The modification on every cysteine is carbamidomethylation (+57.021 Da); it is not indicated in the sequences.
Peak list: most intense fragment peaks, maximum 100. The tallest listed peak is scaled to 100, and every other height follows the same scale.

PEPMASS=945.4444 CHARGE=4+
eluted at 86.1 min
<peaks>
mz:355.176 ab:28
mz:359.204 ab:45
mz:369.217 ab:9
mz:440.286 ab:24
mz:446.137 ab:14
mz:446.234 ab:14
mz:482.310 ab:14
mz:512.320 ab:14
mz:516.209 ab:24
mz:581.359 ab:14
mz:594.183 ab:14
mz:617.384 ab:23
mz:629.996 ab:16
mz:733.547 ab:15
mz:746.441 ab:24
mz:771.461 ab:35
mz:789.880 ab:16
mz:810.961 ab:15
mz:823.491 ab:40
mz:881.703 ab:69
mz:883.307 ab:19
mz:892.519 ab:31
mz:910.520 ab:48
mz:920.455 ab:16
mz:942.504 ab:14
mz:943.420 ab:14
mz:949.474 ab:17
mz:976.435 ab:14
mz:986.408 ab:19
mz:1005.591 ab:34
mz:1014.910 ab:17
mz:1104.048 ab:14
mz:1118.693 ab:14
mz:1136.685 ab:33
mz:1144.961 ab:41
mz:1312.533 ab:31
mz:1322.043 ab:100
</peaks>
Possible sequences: {"SPLAVLIESILPWANFGDGEDEIAHDAHHQPDNNG": "60%"}
Precursor neutral mass: 3777.748 Da
Fragment annotation: 355.176 int PWA, 369.217 b4, 516.209 y5, 581.359 b6, 823.491 b8, 881.703 y24³⁺, 892.519 b9-H2O, 910.520 b9, 1005.591 b10-H2O, 1118.693 b11-H2O, 1136.685 b11, 1144.961 y21²⁺, 1312.533 y12, 1322.043 y24²⁺

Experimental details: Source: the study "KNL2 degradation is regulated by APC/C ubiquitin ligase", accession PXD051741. Sample source (organism): Arabidopsis thaliana. Experimental condition: extract: IgG bead affinity purification, in-gel tryptic digest. The peptides result from digestion with trypsin. Mass spectrometer used: maXis.